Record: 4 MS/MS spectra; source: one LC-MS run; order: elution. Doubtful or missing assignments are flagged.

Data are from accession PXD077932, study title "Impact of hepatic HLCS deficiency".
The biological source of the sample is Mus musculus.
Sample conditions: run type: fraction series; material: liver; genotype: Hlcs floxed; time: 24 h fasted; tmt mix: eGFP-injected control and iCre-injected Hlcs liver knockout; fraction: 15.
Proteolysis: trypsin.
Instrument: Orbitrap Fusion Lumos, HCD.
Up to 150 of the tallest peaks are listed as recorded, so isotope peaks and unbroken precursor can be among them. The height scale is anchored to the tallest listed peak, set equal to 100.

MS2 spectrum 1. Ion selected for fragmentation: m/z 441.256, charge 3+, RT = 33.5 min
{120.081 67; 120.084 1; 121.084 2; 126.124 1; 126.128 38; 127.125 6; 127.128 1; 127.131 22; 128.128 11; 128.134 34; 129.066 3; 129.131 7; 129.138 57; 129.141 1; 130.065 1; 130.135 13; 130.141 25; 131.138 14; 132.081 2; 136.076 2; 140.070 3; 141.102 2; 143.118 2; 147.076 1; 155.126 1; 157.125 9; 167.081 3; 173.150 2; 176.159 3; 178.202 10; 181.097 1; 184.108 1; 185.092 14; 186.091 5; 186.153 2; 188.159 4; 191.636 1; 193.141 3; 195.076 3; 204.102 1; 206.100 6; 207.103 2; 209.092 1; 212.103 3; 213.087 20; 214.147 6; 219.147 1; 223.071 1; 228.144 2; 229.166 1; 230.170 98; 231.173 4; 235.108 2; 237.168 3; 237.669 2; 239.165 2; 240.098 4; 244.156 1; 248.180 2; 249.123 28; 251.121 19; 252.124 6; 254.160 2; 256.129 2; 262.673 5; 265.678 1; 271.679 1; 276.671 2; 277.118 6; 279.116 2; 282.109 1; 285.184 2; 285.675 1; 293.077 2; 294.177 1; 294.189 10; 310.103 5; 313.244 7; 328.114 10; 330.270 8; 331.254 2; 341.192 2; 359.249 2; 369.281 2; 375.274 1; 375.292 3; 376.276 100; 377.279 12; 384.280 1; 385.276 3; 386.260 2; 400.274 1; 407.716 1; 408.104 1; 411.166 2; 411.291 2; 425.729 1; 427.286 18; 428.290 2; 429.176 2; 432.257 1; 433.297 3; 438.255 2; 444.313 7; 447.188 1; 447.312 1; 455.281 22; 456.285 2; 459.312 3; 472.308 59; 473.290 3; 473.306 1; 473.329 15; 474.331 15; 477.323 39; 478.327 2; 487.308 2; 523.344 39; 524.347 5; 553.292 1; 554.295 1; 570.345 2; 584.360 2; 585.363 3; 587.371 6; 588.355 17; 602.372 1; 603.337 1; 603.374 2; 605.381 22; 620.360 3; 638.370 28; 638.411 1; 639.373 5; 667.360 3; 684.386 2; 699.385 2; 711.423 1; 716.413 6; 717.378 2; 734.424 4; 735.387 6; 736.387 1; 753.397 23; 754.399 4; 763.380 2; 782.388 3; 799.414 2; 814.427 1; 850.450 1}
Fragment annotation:
376.28 y1 +K[TMT6plex]
523.34 y2 +F
638.37 y3 +D
753.40 y4 +D
850.45 y5 +P
425.73 y5++
472.31 b2 +K[TMT6plex]N
285.18 b3++ +P
684.39 b4 +D
799.41 b5 +D
359.25 y1-NH3
620.36 y3-H2O
735.39 y4-H2O
455.28 b2-NH3
228.14 b2-NH3++
276.67 b3-NH3++
667.36 b4-NH3
782.39 b5-NH3
330.27 a1
444.31 a2
184.11 internal-NP-CO
185.09 internal-PD-CO
212.10 internal-NP
213.09 internal-PD
328.11 internal-PDD
120.08 immonium F
230.17 intact tag
126.12 reporter ion
126.13 reporter ion
127.13 reporter ion
127.13 reporter ion
127.13 reporter ion
128.13 reporter ion
128.13 reporter ion
129.13 reporter ion
129.14 reporter ion
129.14 reporter ion
130.14 reporter ion
130.14 reporter ion
131.14 reporter ion
121.08 immonium F isotope
231.17 intact tag isotope
377.28 y1 isotope
456.29 b2-NH3 isotope
524.35 y2 isotope
639.37 y3 isotope
736.39 y4-H2O isotope
754.40 y4 isotope
First choice: K[TMT6plex]NPDDFK[TMT6plex]
Match confidence: 60%
Could also be: [TMT6plex]-KNPDDFK[TMT6plex], 15%
The site of the modification is ambiguous.

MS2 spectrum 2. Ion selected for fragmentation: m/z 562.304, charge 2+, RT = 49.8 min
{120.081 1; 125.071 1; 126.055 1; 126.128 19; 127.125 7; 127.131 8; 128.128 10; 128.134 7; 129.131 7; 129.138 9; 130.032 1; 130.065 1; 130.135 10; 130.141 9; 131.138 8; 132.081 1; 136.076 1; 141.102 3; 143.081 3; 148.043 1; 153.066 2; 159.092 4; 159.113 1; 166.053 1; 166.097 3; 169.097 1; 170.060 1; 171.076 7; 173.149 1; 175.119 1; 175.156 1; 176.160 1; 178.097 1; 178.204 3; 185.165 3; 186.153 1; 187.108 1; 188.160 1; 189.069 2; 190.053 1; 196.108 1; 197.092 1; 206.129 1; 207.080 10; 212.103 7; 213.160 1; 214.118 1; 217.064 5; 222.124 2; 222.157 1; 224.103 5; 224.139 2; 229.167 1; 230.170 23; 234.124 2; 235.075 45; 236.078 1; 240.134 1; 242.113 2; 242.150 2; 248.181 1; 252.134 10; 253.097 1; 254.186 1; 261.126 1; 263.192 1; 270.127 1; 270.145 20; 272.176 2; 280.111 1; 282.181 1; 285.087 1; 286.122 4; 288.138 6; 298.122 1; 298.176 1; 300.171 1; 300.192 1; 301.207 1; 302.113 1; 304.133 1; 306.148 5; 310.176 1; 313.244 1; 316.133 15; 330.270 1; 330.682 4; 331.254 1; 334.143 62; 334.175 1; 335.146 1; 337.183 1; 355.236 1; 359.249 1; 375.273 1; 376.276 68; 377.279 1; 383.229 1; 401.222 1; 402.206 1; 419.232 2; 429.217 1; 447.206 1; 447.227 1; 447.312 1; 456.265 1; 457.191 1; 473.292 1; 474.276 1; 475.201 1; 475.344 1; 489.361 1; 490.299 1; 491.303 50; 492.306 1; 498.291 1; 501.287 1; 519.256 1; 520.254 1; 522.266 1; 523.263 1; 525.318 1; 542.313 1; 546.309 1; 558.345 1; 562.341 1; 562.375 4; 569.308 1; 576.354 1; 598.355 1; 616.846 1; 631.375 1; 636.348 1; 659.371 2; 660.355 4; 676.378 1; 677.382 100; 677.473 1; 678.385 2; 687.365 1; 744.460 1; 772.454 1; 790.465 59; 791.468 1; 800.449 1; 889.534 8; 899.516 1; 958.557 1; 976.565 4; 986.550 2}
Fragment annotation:
376.28 y1 +K[TMT6plex]
491.30 y2 +D
677.38 y3 +W
790.47 y4 +I
889.53 y5 +V
976.57 y6 +S
235.08 b2 +M[Oxidation]S
334.14 b3 +V
447.23 b4 +I
359.25 y1-NH3
473.29 y2-H2O
474.28 y2-NH3
659.37 y3-H2O
660.36 y3-NH3
772.45 y4-H2O
958.56 y6-H2O
171.08 b2-CH4SO
217.06 b2-H2O
270.15 b3-CH4SO
316.13 b3-H2O
383.23 b4-CH4SO
429.22 b4-H2O
569.31 b5-CH4SO
207.08 a2
306.15 a3
419.23 a4
159.11 internal-SV-CO
169.10 internal-SV-H2O
185.17 internal-VI-CO
187.11 internal-SV
213.16 internal-VI
272.18 internal-IW-CO
282.18 internal-SVI-H2O
300.17 internal-IW
300.19 internal-SVI
302.11 internal-WD
159.09 immonium W
230.17 intact tag
126.13 reporter ion
127.13 reporter ion
127.13 reporter ion
128.13 reporter ion
128.13 reporter ion
129.13 reporter ion
129.14 reporter ion
130.14 reporter ion
130.14 reporter ion
131.14 reporter ion
236.08 b2 isotope
335.15 b3 isotope
377.28 y1 isotope
492.31 y2 isotope
678.39 y3 isotope
791.47 y4 isotope
First choice: M[Oxidation]SVIWDK[TMT6plex]
Match confidence: 99%
Could also be: none

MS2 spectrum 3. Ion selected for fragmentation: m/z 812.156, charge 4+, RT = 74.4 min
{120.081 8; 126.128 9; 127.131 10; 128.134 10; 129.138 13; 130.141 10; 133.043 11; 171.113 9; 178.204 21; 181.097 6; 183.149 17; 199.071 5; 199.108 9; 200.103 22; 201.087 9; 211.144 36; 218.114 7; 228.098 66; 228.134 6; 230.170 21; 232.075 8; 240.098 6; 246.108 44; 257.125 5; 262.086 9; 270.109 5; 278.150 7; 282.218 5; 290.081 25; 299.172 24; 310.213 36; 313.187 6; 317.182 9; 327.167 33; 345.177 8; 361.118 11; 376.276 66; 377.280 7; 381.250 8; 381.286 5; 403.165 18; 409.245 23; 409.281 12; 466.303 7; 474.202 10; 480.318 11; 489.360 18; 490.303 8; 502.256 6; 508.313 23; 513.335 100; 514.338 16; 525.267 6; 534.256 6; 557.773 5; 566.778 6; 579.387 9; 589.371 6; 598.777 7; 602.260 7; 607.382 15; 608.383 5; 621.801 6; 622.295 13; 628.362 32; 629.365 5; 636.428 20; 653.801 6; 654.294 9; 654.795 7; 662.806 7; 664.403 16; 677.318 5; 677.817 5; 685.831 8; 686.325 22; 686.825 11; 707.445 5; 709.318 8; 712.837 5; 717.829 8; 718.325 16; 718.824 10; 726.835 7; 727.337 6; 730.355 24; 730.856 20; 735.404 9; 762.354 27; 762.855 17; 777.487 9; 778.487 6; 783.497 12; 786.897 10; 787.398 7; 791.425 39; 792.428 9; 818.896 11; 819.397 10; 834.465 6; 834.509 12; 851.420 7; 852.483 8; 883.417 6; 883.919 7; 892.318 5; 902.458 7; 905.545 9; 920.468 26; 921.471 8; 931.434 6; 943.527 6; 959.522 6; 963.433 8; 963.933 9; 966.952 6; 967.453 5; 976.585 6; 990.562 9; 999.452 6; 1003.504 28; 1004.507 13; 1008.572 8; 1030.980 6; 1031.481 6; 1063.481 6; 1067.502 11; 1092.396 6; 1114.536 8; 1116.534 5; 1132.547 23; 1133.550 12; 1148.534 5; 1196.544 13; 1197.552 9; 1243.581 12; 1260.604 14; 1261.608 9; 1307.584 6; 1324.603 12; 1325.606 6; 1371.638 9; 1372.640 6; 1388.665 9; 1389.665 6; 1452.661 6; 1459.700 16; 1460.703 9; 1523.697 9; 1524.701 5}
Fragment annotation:
376.28 y1 +K[TMT6plex]
513.34 y2 +H
628.36 y3 +D
791.43 y4 +Y
920.47 y5 +E
1067.50 y6 +M[Oxidation]
534.26 y6++
1196.54 y7 +E
598.78 y7++
1324.60 y8 +Q
662.81 y8++
1452.66 y9 +Q
726.84 y9++
1523.70 y10 +A
762.35 y10++
818.90 y11++ +L
883.42 y12++ +E
963.43 y13++ +C[Carbamidomethyl]
246.11 b3 +SGT
345.18 b4 +V
852.48 b9
1008.57 b11 +VG
902.46 y5-H2O
1003.50 y6-CH4SO
502.26 y6-CH4SO++
1132.55 y7-CH4SO
566.78 y7-CH4SO++
1260.60 y8-CH4SO
1307.58 y8-NH3
653.80 y8-H2O++
654.29 y8-NH3++
1388.67 y9-CH4SO
717.83 y9-H2O++
718.33 y9-NH3++
1459.70 y10-CH4SO
730.36 y10-CH4SO++
786.90 y11-CH4SO++
851.42 y12-CH4SO++
931.43 y13-CH4SO++
228.10 b3-H2O
327.17 b4-H2O
525.27 b6-H2O
735.40 b8-H2O
834.47 b9-H2O
990.56 b11-H2O
218.11 a3
317.18 a4
171.11 internal-GL
181.10 internal-PT-H2O
183.15 internal-PL-CO
199.11 internal-PT
200.10 internal-AQ
211.14 internal-PL
228.13 internal-GLG
232.08 internal-AC[Carbamidomethyl]
257.13 internal-QQ
262.09 internal-C[Carbamidomethyl]E-CO
290.08 internal-C[Carbamidomethyl]E
299.17 internal-GLGA
310.21 internal-PLV
313.19 internal-LAQ
361.12 internal-AC[Carbamidomethyl]E
403.17 internal-C[Carbamidomethyl]EL
409.25 internal-PTPL
409.28 internal-PLVV
466.30 internal-PLVVG
474.20 internal-AC[Carbamidomethyl]EL
508.31 internal-PTPLV
579.39 internal-PLVVGL
607.38 internal-PTPLVV
133.04 immonium C(cam)
230.17 intact tag
126.13 reporter ion
127.13 reporter ion
128.13 reporter ion
129.14 reporter ion
130.14 reporter ion
377.28 y1 isotope
514.34 y2 isotope
608.38 internal-PTPLVV isotope
629.37 y3 isotope
654.80 y8-NH3++ isotope
718.82 y9-NH3++ isotope
727.34 y9++ isotope
730.86 y10-CH4SO++ isotope
762.86 y10++ isotope
787.40 y11-CH4SO++ isotope
792.43 y4 isotope
819.40 y11++ isotope
883.92 y12++ isotope
921.47 y5 isotope
963.93 y13++ isotope
1004.51 y6-CH4SO isotope
1133.55 y7-CH4SO isotope
1197.55 y7 isotope
1261.61 y8-CH4SO isotope
1325.61 y8 isotope
1389.67 y9-CH4SO isotope
1460.70 y10-CH4SO isotope
1524.70 y10 isotope
First choice: SGTVPTPLVVGLGAAC[Carbamidomethyl]ELAQQEM[Oxidation]EYDHK[TMT6plex]
Match confidence: 99%
Could also be: none

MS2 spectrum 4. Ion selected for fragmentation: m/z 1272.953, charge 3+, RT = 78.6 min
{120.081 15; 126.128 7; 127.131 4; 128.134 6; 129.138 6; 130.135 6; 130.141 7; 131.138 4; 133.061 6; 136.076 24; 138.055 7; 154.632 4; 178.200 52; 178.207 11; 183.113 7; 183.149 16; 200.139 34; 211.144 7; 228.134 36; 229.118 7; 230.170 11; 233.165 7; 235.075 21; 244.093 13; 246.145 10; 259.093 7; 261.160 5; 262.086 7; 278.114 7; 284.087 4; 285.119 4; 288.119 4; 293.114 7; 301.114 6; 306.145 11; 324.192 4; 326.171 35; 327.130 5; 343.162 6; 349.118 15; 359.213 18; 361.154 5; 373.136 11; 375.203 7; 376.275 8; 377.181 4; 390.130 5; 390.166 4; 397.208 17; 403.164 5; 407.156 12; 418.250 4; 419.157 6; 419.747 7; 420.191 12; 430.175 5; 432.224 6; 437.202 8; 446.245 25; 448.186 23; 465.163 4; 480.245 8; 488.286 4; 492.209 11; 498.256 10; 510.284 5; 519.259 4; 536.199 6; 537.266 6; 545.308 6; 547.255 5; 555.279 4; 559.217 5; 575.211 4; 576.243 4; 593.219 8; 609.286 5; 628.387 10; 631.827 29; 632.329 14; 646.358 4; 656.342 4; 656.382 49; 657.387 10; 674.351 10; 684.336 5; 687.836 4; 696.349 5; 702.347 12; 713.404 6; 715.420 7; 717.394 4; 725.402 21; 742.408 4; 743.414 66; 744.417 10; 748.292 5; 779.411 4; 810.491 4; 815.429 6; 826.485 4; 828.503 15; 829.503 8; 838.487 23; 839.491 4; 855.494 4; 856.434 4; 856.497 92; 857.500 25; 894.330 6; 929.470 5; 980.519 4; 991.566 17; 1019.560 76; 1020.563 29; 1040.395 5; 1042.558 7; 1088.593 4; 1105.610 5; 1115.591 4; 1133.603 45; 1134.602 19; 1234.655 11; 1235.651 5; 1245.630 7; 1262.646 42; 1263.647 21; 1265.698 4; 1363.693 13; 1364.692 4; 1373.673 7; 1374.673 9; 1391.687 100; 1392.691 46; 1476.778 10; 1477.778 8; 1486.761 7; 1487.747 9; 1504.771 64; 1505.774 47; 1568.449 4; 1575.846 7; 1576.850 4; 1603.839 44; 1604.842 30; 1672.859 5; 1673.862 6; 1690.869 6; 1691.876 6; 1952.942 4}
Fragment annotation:
133.06 y1 +N
246.15 y2 +I
359.21 b1 +[TMT6plex]-E
446.25 b2 +S
656.38 b4 +PL
743.41 b5 +S
856.50 b6 +L
1019.56 b7 +Y
1133.60 b8 +N
1262.65 b9 +E
1391.69 b10 +E
1504.77 b11 +L
1603.84 b12 +V
1690.87 b13 +S
228.13 y2-H2O
229.12 y2-NH3
343.16 y3-NH3
725.40 b5-H2O
838.49 b6-H2O
1115.59 b8-H2O
1245.63 b9-NH3
1373.67 b10-H2O
1374.67 b10-NH3
1486.76 b11-H2O
1487.75 b11-NH3
1672.86 b13-H2O
418.25 a2
628.39 a4
715.42 a5
828.50 a6
991.57 a7
1105.61 a8
1234.66 a9
1363.69 a10
1476.78 a11
1575.85 a12
183.15 internal-PL-CO
211.14 internal-PL
233.17 internal-FI-CO
235.08 internal-SM[Oxidation]
244.09 internal-NE
259.09 internal-EE
261.16 internal-FI
262.09 internal-M[Oxidation]N
278.11 internal-YN
288.12 internal-DAT
293.11 internal-YE
301.11 internal-QGD
306.15 internal-TGF
326.17 internal-PID
349.12 internal-SM[Oxidation]N
361.15 internal-M[Oxidation]NV
373.14 internal-NEE
375.20 internal-FIN
377.18 internal-ATGF
390.17 internal-YEP
397.21 internal-PIDA
407.16 internal-YNE
432.22 internal-GFIN
448.19 internal-VSM[Oxidation]N
465.16 internal-GDYE
488.29 internal-FINI
498.26 internal-PIDAT
536.20 internal-YNEE
555.28 internal-PIDATG
120.08 immonium F
136.08 immonium Y
230.17 intact tag
126.13 reporter ion
127.13 reporter ion
128.13 reporter ion
129.14 reporter ion
130.14 reporter ion
130.14 reporter ion
131.14 reporter ion
657.39 b4 isotope
744.42 b5 isotope
829.50 a6 isotope
839.49 b6-H2O isotope
857.50 b6 isotope
1020.56 b7 isotope
1134.60 b8 isotope
1235.65 a9 isotope
1263.65 b9 isotope
1364.69 a10 isotope
1392.69 b10 isotope
1477.78 a11 isotope
1505.77 b11 isotope
1576.85 a12 isotope
1604.84 b12 isotope
1673.86 b13-H2O isotope
1691.88 b13 isotope
First choice: [TMT6plex]-ESPLSLYNEELVSM[Oxidation]NVQGDYEPIDATGFININ
Match confidence: 85%
Could also be: none